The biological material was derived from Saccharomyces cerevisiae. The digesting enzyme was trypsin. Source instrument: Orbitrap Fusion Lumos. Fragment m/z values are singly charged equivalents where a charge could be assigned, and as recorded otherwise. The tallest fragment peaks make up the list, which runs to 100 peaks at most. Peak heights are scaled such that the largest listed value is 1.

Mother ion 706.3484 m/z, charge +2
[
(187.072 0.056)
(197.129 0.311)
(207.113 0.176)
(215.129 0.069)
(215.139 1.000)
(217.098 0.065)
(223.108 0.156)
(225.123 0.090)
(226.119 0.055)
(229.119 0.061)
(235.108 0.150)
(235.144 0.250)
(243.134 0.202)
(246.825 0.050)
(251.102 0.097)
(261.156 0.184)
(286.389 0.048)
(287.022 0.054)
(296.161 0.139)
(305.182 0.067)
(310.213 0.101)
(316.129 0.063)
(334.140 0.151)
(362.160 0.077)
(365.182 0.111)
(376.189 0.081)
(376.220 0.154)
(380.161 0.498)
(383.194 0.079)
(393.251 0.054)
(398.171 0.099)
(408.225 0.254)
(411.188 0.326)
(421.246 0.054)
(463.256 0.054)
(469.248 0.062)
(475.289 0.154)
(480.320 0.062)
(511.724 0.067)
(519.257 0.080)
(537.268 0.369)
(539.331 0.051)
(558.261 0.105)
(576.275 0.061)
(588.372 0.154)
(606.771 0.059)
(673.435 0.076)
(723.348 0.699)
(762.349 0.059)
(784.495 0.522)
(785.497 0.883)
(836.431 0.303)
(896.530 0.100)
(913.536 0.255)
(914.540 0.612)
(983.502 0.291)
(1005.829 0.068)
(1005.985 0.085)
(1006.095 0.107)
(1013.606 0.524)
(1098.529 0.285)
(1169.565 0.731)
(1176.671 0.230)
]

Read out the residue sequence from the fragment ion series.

A precursor at m/z 706.3484 with charge 2+ means a neutral mass of 1410.682 Da.

y series, C-terminal end first, starting from the mass of water plus a proton (19.018):
y2 261.156: +242.138 = a mass that would fit E + L/I, or K + N
y3 408.225: +147.069 = F
y4 537.268: +129.043 = E
y5 723.348: +186.080 = W
y6 836.431: +113.083 = L/I
y7 983.502: +147.071 = F
y8 1098.529: +115.027 = D
y9 1169.565: +71.036 = A
End of the y ladder to MH+: 242.12 = a mass that would fit E + L/I, or K + N

These singly charged ions give only part of the sequence: <gap 242.12>ADFLWEF<gap 242.138>. L is written for L/I.

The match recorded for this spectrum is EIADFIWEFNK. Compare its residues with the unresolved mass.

EI weighs 242.127, for the gap of 242.12.
NK weighs 242.138, for the gap of 242.138.
The whole peptide comes to 1410.682 Da, against 1410.682 measured.

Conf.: 99%
Assignments: 261.156 is y2+; 408.225 is y3+; 537.268 is y4+; 723.348 is y5+; 836.431 is y6+; 983.502 is y7+; 1098.529 is y8+; 1169.565 is y9+; 243.134 is b2+; 519.257 is y4-H2O+; 225.123 is b2-H2O+; 296.161 is b3-H2O+; 411.188 is b4-H2O+; 558.261 is b5-H2O+; 215.139 is a2+; 187.072 is internal-AD; 316.129 is internal-WE; 334.140 is internal-ADF; 376.189 is internal-DFI